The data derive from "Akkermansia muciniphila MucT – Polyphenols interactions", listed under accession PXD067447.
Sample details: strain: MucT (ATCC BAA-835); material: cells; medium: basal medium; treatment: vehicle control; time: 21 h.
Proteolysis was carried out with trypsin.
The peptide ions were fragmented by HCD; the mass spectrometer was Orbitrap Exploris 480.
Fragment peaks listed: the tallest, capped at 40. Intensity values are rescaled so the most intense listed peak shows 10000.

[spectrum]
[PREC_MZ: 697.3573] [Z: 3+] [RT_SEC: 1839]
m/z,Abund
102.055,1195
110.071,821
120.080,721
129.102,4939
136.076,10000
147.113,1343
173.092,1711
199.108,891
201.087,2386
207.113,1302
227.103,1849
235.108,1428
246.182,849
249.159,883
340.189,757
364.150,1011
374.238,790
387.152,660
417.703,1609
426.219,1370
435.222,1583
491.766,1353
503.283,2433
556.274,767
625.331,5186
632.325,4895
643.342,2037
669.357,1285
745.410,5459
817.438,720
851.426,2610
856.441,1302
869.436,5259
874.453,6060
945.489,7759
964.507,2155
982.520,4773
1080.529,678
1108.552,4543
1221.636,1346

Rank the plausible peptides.
  EALKSNPELYAEIEEQVK (very likely)

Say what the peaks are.
102.055 a1
129.102 y1-H2O
136.076 immonium Y
147.113 y1
173.092 a2
199.108 PE-CO internal
201.087 b2
207.113 YA-CO internal
227.103 PE internal
235.108 YA internal
246.182 y2
340.189 PEL internal
364.150 YAE internal
374.238 y3
387.152 EEQ internal
426.219 b8-H2O++
435.222 b8++
491.766 b9++
503.283 y4
625.331 b6-H2O
632.325 y5
643.342 b6
745.410 y6
851.426 b8-H2O
856.441 y7-H2O
869.436 b8
874.453 y7
945.489 y8
964.507 b9-H2O
982.520 b9
1108.552 y9
1221.636 y10

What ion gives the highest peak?
m/z 136.076 is identified as immonium Y, representing the immonium ion of tyrosine.

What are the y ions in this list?
y1, y2, y3, y4, y5, y6, y7, y8, y9 and y10.

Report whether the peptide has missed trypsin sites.
Yes, 1; the enzyme did not cut after K4.